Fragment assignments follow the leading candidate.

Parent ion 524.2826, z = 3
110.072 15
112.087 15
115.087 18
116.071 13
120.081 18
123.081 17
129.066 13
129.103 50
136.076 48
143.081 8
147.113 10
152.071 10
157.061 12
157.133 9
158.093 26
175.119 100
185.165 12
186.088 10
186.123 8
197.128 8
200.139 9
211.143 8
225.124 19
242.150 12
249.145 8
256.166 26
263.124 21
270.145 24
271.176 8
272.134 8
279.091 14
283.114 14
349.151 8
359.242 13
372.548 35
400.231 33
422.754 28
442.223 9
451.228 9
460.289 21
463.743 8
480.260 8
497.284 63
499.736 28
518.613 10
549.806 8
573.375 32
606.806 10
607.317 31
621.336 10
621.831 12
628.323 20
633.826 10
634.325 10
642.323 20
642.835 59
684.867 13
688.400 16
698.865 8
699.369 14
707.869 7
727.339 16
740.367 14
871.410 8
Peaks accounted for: y1 +R 175.119; y3 +AL 359.242; y4 +T 460.289; y5 +L 573.375; y6 +D 688.400; y7++ +R 422.754; b1 +[Formyl]-Q 157.061; b2 +L 270.145; b6 727.339; b7++ +R 442.223; b8++ +D 499.736; b10++ +LT 606.806; b11++ +A 642.323; b12++ +L 698.865; y1-NH3 158.093; y2-NH3 271.176; y9-NH3++ 549.806; y10-NH3++ 607.317; y11-NH3++ 642.835; a1 129.066; a2 242.150; prec-NH3+++ 518.613; int DR 272.134; imm(R-NH3) 112.087; b12++ 13C 699.369
Candidate: [Formyl]-QLADRDRDLTALR
Confidence: 85%
Other possibilities: n/a
Modified residues: formylation on the N-terminus | Calculated monoisotopic mass: 1569.8223 Da | Precursor mass error: +2.3 ppm | Explained intensity: 46% | Bond coverage: 9 of 12 | Organism: Nitrospira moscoviensis | Neutral mass: 1569.826 Da | Stretches of unproven order: A3-D6

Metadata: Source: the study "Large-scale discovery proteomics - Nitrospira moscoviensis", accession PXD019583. This sample is of Nitrospira moscoviensis origin. Proteins were cut into peptides with trypsin. Which instrument? Q Exactive.